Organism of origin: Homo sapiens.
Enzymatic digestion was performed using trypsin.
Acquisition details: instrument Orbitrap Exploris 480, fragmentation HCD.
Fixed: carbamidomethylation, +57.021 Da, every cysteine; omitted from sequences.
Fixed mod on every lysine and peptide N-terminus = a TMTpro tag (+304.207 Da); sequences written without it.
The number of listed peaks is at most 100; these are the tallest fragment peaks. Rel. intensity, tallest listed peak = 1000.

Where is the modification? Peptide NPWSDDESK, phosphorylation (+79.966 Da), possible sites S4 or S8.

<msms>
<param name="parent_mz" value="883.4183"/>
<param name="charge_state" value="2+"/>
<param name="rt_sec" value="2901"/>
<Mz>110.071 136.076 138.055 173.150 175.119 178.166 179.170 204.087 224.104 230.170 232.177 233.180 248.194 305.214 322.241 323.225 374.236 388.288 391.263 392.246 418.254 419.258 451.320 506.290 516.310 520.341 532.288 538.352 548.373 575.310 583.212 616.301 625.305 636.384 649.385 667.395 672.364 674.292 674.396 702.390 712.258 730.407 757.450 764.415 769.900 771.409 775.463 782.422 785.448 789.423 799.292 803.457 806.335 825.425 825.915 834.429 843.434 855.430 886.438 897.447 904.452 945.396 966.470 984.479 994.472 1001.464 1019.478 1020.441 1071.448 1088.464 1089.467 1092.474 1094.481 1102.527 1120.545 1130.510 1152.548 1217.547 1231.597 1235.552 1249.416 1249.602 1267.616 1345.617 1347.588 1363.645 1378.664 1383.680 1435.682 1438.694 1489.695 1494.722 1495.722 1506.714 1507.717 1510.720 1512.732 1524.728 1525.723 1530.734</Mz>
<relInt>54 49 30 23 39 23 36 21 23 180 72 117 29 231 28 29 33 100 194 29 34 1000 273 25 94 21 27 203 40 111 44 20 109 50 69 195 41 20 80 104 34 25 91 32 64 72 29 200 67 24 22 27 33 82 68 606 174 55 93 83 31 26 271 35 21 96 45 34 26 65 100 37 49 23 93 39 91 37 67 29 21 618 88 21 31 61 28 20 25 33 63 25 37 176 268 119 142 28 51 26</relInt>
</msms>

S4, not S8, is consistent with y2+ at 538.352, y3+ at 667.395 and y4+ at 782.422. The modification resides on S4; written in full, NPWS[Phospho]DDESK.

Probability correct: 99%
Identified fragments: 451.320: y1+, 538.352: y2+, 667.395: y3+, 782.422: y4+, 897.447: y5+, 1347.588: y8+, 674.292: y8++, 419.258: b1+, 516.310: b2+, 702.390: b3+, 520.341: y2-H2O+, 649.385: y3-H2O+, 764.415: y4-H2O+, 966.470: y6-H3PO4+, 1152.548: y7-H3PO4+, 1249.602: y8-H3PO4+, 625.305: y8-H3PO4++, 771.409: b4-H3PO4+, 886.438: b5-H3PO4+, 1001.464: b6-H3PO4+, 1130.510: b7-H3PO4+, 1217.547: b8-H3PO4+, 391.263: a1+, 674.396: a3+, 834.429: prec-H3PO4++, 305.214: cleaved tag